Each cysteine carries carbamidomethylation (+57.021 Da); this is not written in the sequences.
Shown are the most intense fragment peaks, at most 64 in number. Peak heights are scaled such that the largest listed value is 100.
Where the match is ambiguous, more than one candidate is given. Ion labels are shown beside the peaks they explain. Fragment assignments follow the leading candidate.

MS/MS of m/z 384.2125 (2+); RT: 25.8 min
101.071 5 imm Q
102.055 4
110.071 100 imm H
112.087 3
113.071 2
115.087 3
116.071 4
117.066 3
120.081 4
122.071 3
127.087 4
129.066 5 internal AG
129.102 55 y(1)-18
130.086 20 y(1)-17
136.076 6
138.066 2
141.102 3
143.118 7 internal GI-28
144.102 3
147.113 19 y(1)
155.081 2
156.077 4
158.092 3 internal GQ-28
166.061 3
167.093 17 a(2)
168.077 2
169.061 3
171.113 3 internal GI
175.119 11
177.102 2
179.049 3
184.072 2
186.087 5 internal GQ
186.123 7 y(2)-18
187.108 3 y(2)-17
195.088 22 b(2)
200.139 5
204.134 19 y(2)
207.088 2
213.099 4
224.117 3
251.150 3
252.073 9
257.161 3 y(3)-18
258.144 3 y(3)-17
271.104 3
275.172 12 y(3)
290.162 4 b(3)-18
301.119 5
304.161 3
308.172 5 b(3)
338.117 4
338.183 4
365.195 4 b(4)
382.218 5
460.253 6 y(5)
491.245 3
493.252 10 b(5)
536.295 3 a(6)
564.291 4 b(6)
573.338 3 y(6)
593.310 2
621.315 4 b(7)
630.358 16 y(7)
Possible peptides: {"HGIGQAGK": "very strong"}
Precursor error: +2.4 ppm | Share of listed intensity explained: 73% | Bond coverage: 7 of 7 | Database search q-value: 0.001 | From protein: Suprabasin (SBSN, Q6UWP8) | Organism: Homo sapiens | Peptide ends: one end was not made by the enzyme | Order not fixed by the main ion series: none

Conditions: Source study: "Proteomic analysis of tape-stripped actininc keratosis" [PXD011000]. Sampled organism(s): Homo sapiens. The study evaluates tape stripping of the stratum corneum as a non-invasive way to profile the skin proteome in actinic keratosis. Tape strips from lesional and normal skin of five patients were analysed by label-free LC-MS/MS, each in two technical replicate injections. Sample conditions: material: skin stratum corneum (tape strip); clinical group: actinic keratosis lesion. Protease: trypsin. Fragment spectra were generated by HCD and measured on Q Exactive.